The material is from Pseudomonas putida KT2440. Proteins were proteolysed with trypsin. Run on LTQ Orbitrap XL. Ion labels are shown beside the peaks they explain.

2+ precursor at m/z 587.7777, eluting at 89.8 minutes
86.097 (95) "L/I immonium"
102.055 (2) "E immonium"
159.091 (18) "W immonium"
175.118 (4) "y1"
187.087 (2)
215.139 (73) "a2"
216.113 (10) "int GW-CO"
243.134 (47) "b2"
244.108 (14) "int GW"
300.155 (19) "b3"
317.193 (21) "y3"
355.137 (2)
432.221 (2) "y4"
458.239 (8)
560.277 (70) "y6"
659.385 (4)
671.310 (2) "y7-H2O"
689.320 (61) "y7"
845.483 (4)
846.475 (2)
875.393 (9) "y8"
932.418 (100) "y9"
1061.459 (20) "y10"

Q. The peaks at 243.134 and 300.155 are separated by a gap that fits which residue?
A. The observed gap, 57.021, agrees with the residue mass of glycine (G), 57.021.

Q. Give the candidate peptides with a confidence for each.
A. {"IEGWEGADAAR": "secure"}